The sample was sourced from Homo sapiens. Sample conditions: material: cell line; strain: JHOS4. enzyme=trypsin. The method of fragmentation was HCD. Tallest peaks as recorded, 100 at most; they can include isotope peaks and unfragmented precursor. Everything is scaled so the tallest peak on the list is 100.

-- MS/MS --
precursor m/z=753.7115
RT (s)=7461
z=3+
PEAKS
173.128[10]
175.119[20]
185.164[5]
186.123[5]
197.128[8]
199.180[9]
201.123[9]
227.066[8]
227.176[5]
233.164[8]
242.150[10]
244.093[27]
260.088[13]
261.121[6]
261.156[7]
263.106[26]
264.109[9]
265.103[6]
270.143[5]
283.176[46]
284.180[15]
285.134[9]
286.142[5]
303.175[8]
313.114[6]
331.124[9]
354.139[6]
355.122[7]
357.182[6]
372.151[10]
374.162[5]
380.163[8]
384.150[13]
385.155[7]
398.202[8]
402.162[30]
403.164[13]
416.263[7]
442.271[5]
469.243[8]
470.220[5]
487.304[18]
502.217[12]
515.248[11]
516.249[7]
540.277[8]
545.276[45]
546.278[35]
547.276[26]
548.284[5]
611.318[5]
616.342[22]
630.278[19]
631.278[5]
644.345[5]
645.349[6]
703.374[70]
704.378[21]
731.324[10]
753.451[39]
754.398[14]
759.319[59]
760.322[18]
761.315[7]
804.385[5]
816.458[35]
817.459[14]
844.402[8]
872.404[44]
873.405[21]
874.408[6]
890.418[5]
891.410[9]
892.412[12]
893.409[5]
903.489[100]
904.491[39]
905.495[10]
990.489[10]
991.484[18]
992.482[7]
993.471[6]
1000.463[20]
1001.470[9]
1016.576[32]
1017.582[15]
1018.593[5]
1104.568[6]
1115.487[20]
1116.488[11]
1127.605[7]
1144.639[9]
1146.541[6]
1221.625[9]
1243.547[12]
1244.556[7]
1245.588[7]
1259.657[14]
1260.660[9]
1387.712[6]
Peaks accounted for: 175.119 (y(1)), 303.175 (y(2)), 416.263 (y(3)), 487.304 (y(4)), 616.342 (y(5)), 703.374 (y(6)), 816.458 (y(7)), 903.489 (y(8)), 1016.576 (y(9)), 1144.639 (y(10)), 1259.657 (y(11)), 1387.712 (y(12)), 374.162 (b(3)), 502.217 (b(4)), 630.278 (b(5)), 759.319 (b(6)), 380.163 (b(6)++), 872.404 (b(7)), 1000.463 (b(8)), 1115.487 (b(9)), 1243.547 (b(10)), 1127.605 (y(10)-NH3), 731.324 (a(6)), 173.128 (internal-LS-CO), 201.123 (internal-LS), 242.150 (internal-IQ), 244.093 (internal-QD), 372.151 (internal-QDQ), 631.278 (b(5) 13C), 704.378 (y(6) 13C), 760.322 (b(6) 13C), 817.459 (y(7) 13C), 873.405 (b(7) 13C), 874.408 (b(7) 13C2), 904.491 (y(8) 13C), 905.495 (y(8) 13C2), 1001.470 (b(8) 13C), 1017.582 (y(9) 13C), 1018.593 (y(9) 13C2), 1116.488 (b(9) 13C), 1244.556 (b(10) 13C), 1260.660 (y(11) 13C)
Top candidate: C[Carbamidomethyl]RGQQEIQDQLSLSEALQR
Match confidence: 0.99
Modified residues: carbamidomethylation on C1; Precursor mass error: +2.4 ppm; Matched intensity: 56%; Cleavages seen: 16 of 18; Source protein: Interferon-induced GTP-binding protein Mx1 (MX1, P20591); Residues: 280-298; Species: Homo sapiens; Neutral mass: 2258.113 Da